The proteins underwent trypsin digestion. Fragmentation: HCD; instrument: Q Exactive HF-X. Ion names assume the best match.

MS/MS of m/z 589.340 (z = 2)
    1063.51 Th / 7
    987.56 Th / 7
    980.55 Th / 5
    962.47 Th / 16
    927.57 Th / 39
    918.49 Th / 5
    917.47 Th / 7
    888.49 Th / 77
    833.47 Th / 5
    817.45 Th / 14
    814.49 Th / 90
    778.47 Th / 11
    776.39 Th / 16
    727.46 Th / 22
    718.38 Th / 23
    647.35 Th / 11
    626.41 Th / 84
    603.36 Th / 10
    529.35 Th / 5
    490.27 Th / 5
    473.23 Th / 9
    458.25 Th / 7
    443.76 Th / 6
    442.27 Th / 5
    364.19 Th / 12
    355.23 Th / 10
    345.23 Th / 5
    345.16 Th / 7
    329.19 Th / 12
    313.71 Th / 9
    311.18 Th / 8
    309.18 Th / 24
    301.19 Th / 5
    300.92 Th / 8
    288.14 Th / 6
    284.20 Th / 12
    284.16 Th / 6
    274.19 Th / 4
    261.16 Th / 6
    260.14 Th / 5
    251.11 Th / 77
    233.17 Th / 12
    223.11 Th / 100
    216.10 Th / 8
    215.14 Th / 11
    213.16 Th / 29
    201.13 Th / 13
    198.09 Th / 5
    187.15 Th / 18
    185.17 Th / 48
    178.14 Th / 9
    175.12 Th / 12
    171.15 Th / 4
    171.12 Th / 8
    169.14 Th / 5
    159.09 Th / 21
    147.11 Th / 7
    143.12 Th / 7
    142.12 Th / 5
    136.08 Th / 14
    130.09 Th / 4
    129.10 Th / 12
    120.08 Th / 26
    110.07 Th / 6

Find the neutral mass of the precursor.
1176.665 Da. Working: subtract the proton mass 1.00728 from the m/z, then multiply by 2.

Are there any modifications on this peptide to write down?
None.

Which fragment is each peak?
y1 +R 175.12, y3 +IG 345.23, y5 +AI 529.35, y6 +P 626.41, y6++ 313.71, y7 +T 727.46, y8 +S 814.49, y9 +I 927.57, b2 +SY 251.11, b3 +I 364.19, y7-H2O++ 355.23, a2 223.11, internal IG-CO 143.12, internal IG 171.12, internal IS 201.13, internal IIG 284.20, Imm-Y 136.08

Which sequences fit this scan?
#1 SYISTPAIIGR 0.99
Likely co-fragmented peptide: LTWEDLNSAK [z=2] - y1 147.11, b2 215.14, y6 647.35, y7 776.39, y8 962.47, y9 1063.51